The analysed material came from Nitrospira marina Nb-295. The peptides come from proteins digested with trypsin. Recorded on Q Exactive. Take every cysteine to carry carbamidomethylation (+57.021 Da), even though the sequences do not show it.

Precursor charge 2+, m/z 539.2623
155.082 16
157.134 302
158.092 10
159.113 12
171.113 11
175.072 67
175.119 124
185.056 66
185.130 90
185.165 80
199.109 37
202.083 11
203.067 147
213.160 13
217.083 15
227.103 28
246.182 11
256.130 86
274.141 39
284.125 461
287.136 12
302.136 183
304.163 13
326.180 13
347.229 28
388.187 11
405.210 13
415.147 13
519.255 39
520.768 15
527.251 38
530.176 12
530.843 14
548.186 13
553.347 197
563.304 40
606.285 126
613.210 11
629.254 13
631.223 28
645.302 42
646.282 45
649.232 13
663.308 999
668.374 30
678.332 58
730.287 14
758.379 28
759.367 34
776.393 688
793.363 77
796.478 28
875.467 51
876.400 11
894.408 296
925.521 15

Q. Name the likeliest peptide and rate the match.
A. {"DSVIGSNTER": "99%"}

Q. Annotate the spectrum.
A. 158.092: y_1-NH3 | 171.113: int IG | 175.072: a_2 | 175.119: y_1 | 185.056: b_2-H2O | 185.165: int VI-CO | 202.083: int SN | 203.067: b_2 | 213.160: int VI | 274.141: a_3 | 284.125: b_3-H2O | 287.136: y_2-NH3 | 302.136: b_3 | 304.163: y_2 | 388.187: y_3-NH3 | 405.210: y_3 | 519.255: y_4 | 606.285: y_5 | 645.302: y_6-H2O | 646.282: y_6-NH3 | 663.308: y_6 | 758.379: y_7-H2O | 759.367: y_7-NH3 | 776.393: y_7 | 875.467: y_8

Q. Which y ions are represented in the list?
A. y1, y2, y3, y4, y5, y6, y7 and y8.